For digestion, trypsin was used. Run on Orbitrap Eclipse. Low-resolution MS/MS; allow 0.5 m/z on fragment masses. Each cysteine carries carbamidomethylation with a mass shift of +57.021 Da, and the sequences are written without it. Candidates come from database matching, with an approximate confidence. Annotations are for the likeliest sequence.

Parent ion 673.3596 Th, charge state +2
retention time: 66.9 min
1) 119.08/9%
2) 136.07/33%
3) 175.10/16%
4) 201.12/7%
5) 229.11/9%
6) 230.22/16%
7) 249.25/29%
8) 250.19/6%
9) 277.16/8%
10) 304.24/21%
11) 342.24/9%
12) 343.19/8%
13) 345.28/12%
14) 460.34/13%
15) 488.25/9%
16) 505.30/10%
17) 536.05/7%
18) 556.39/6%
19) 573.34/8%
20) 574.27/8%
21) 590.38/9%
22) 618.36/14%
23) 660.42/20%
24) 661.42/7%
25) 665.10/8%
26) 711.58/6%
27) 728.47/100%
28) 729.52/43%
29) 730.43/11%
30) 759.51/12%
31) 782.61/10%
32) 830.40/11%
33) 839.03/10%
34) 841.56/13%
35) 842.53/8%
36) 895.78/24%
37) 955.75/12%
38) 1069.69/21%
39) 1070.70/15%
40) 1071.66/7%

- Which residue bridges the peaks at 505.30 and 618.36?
  The gap equals 113.06 and corresponds to leucine or isoleucine (L/I), which has a residue mass of 113.08.

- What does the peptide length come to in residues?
  It contains 11 residues.

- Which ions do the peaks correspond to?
  y1 +R (175.10); y2 +E (304.24); y6 (728.47); y7 +L (841.56); y8 +N (955.75); y9 +N (1069.69); b2 +YL (277.16); b4 +NN (505.30); b5 +L (618.36); y6-NH3 (711.58); b4-NH3 (488.25); a2 (249.25); a5 (590.38); y6 13C (729.52); y7 13C (842.53); y9 13C (1070.70)

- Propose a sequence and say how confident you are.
  YLNNLPVLDER
Posterior probability: 99%

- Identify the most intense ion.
  The peak at m/z 728.47 is y6: the last 6 residues (PVLDER), charge 1+.

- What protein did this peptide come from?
  Serine/threonine-protein kinase WNG1 (ROP35, A0A7J6K7Y0), residues 338 to 348.

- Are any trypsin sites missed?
  No missed cleavages.